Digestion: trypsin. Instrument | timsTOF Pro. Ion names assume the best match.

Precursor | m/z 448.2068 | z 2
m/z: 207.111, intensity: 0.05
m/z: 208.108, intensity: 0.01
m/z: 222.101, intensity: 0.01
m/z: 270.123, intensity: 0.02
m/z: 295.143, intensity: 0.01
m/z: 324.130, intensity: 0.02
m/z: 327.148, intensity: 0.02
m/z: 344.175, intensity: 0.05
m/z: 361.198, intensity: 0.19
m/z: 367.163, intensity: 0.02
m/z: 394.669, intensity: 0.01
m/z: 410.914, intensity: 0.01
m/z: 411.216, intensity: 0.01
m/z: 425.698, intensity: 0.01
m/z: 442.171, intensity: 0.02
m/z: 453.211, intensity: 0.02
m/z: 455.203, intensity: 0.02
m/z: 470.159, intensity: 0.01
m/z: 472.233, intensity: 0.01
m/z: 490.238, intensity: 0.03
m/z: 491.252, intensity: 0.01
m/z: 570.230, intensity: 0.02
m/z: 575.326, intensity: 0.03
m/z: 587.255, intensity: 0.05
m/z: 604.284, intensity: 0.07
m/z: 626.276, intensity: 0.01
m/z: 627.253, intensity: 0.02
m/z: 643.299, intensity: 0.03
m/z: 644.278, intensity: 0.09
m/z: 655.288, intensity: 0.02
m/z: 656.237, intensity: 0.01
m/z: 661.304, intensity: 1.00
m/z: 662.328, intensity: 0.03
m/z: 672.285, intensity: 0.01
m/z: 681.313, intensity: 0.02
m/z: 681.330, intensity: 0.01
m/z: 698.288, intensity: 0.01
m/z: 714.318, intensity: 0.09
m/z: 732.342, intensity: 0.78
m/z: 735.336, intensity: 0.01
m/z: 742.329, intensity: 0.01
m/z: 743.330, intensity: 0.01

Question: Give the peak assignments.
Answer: 361.198: y2 +WR, 490.238: y3 +E, 604.284: y4 +N, 661.304: y5 +G, 732.342: y6 +A, 344.175: y2-NH3, 472.233: y3-H2O, 587.255: y4-NH3, 643.299: y5-H2O, 644.278: y5-NH3, 207.111: a2

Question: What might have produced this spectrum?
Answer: YAGNEWR
Chance of being right: 0.99

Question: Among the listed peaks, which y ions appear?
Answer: y2, y3, y4, y5 and y6.

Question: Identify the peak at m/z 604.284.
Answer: m/z 604.284, ion y4, the last 4 residues (NEWR), charge 1+.

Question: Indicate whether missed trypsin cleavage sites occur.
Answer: None.